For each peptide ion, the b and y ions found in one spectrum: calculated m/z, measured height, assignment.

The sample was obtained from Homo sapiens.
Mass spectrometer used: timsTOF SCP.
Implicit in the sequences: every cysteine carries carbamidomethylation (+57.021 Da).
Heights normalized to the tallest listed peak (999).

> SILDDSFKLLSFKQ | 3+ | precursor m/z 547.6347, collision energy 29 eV
201.123/913 [b2+]; 275.171/703 [y2+]; 422.240/481 [y3+]; 509.272/777 [y4+]; 622.356/691 [y5+]
664.348/999 [y11++]; 720.890/765 [y12++]; 777.432/617 [y13++]

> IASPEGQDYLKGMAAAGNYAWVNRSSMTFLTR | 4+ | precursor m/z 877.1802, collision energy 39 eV
272.160/230 [b3+]; 389.251/553 [y3+]; 498.256/423 [b5+]; 536.319/446 [y4+]; 606.811/845 [y10++]
630.317/330 [b12++]; 749.385/999 [y12++]; 766.874/307 [b15++]; 768.407/184 [y6+]; 784.904/300 [y13++]
866.435/415 [y14++]; 923.457/415 [y15++]; 942.471/415 [y8+]; 951.968/92 [y16++]

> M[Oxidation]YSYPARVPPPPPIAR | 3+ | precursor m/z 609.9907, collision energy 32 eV
311.106/316 [b2+]; 325.703/709 [y6++]; 359.240/563 [y3+]; 374.229/879 [y7++]; 398.138/427 [b3+]
422.756/999 [y8++]; 443.200/512 [b7++]; 456.293/546 [y4+]; 492.734/726 [b8++]; 541.260/794 [b9++]
553.346/973 [y5+]; 561.201/359 [b4+]; 585.859/802 [y11++]; 589.787/461 [b10++]; 634.385/879 [y12++]
650.398/504 [y6+]; 715.917/589 [y13++]; 747.451/973 [y7+]; 759.433/598 [y14++]; 840.965/700 [y15++]
844.504/376 [y8+]; 885.392/290 [b7+]; 984.461/376 [b8+]

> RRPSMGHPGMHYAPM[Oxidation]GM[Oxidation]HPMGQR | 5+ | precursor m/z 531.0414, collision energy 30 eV
303.178/185 [y2+]; 313.210/262 [b2+]; 343.182/999 [b6++]; 360.199/262 [y3+]; 363.179/409 [y6++]
411.711/523 [b7++]; 436.697/224 [y7++]; 488.748/319 [b9++]; 491.239/385 [y4+]; 497.294/338 [b4+]
554.269/252 [b10++]; 588.292/257 [y5+]; 622.798/176 [b11++]; 685.356/52 [b6+]; 704.330/200 [b12++]
725.351/200 [y6+]; 822.415/252 [b7+]; 890.403/195 [b16++]; 929.408/43 [y8+]

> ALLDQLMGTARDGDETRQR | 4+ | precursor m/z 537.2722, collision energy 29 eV
280.667/314 [y4++]; 298.213/253 [b3+]; 303.178/253 [y2+]; 345.188/510 [y5++]; 431.212/999 [y7++]
488.726/302 [y8++]; 541.298/249 [b5+]; 560.326/159 [y4+]; 652.819/351 [y11++]; 681.329/334 [y12++]
689.369/192 [y5+]; 746.850/306 [y13++]; 803.392/498 [y14++]; 804.396/281 [y6+]; 842.444/184 [b8+]
861.417/135 [y7+]; 867.421/273 [y15++]; 924.935/342 [y16++]; 943.492/37 [b9+]

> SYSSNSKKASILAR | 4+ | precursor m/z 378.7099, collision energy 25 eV
359.240/610 [y3+]; 487.311/999 [y9++]; 559.356/847 [y5+]; 587.849/584 [y11++]; 630.393/457 [y6+]
631.365/372 [y12++]; 758.488/559 [y7+]

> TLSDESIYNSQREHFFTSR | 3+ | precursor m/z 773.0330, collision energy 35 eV
302.171/559 [b3+]; 363.199/358 [y3+]; 417.198/550 [b4+]; 510.267/376 [y4+]; 546.241/385 [b5+]
633.273/266 [b6+]; 647.818/568 [y10++]; 657.336/183 [y5+]; 704.839/641 [y11++]; 746.357/495 [b7+]
762.352/935 [b13++]; 786.371/412 [y12++]; 794.394/339 [y6+]; 830.882/596 [b14++]; 842.913/605 [y13++]
886.429/477 [y14++]; 909.420/202 [b8+]; 923.437/202 [y7+]; 950.950/431 [y15++]; 1008.464/257 [y16++]
1051.980/999 [y17++]

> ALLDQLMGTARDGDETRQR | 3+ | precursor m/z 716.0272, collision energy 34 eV
298.213/90 [b3+]; 303.178/518 [y2+]; 345.188/826 [y5++]; 413.239/398 [b4+]; 431.212/977 [y7++]
541.298/75 [b5+]; 560.326/248 [y4+]; 652.819/421 [y11++]; 654.382/443 [b6+]; 681.329/518 [y12++]
689.369/218 [y5+]; 729.356/421 [b14++]; 746.850/721 [y13++]; 803.392/413 [y14++]; 861.417/83 [y7+]
867.421/999 [y15++]; 924.935/894 [y16++]; 981.477/173 [y17++]; 1285.657/240 [b12+]

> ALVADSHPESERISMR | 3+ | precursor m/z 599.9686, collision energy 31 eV
284.197/130 [b3+]; 355.234/354 [b4+]; 393.191/103 [y3+]; 396.213/327 [y6++]; 439.729/173 [y7++]
460.727/88 [b9++]; 470.261/164 [b5+]; 504.243/173 [b10++]; 504.251/206 [y8++]; 506.276/206 [y4+]
552.777/932 [y9++]; 621.306/257 [y10++]; 662.377/100 [y5+]; 664.822/203 [y11++]; 694.352/61 [b7+]
722.336/463 [y12++]; 757.854/860 [y13++]; 791.405/148 [b8+]; 791.419/133 [y6+]; 807.389/999 [y14++]
920.447/30 [b9+]; 1104.547/30 [y9+]

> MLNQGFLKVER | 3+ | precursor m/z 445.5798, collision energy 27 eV
266.166/936 [y4++]; 304.162/387 [y2+]; 403.230/792 [y3+]; 424.753/999 [y7++]; 487.233/432 [b4+]
488.782/342 [y8++]; 531.325/756 [y4+]; 544.255/360 [b5+]; 545.804/774 [y9++]; 602.346/477 [y10++]
644.409/405 [y5+]; 791.477/738 [y6+]; 848.499/387 [y7+]; 976.557/261 [y8+]

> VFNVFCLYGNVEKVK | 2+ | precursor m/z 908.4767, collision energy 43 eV
247.144/537 [b2+]; 361.187/537 [b3+]; 374.276/999 [y3+]; 460.255/512 [b4+]; 503.319/537 [y4+]
602.387/112 [y5+]; 607.324/387 [b5+]; 773.452/350 [y7+]; 936.515/712 [y8+]; 1356.698/562 [y11+]

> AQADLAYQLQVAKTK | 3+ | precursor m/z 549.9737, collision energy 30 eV
447.293/681 [y4+]; 499.251/999 [b5+]; 546.361/106 [y5+]; 570.288/259 [b6+]; 674.420/999 [y6+]
689.390/364 [y12++]; 733.352/129 [b7+]; 787.504/729 [y7+]; 915.562/517 [y8+]